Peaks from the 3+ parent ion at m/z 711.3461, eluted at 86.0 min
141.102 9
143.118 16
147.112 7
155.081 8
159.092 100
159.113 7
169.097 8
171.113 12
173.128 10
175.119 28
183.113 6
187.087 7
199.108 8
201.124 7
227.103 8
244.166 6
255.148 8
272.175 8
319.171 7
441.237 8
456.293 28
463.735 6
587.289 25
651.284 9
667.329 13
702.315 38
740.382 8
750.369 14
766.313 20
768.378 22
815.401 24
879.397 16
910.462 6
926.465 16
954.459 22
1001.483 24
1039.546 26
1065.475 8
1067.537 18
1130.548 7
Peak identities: 175.119 (y(1)), 319.171 (y(3)), 651.284 (y(6)), 766.313 (y(7)), 879.397 (y(8)), 1065.475 (y(9)), 441.237 (b(3)), 667.329 (b(5)), 768.378 (b(6)), 954.459 (b(7)), 1067.537 (b(8)), 587.289 (y(6)-CH4SO), 702.315 (y(7)-CH4SO), 815.401 (y(8)-CH4SO), 1001.483 (y(9)-CH4SO), 750.369 (b(6)-H2O), 740.382 (a(6)), 926.465 (a(7)), 1039.546 (a(8)), 199.108 (int. PE-CO), 227.103 (int. PE), 159.092 (imm. W)
Match: RHFPETWLWLDANM[Oxidation]GSR (fairly confident, 90%)
Modified residues: oxidation on M14 | Calculated mass: 2131.0058 Da | Explained intensity: 74% | Cleavages seen: 10 of 16 | From protein: CD109 antigen (CD109, A0A3Q2H3X2) | Protein's organism: Equus caballus | Stretches of unproven order: R1-F3, P4-E5, A12-M14, G15-S16

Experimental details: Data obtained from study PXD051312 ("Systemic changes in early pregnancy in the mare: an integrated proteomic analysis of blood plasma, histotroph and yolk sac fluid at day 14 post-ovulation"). The sample under study is from Equus caballus. The sample was digested using trypsin. Ion dissociation was performed by HCD.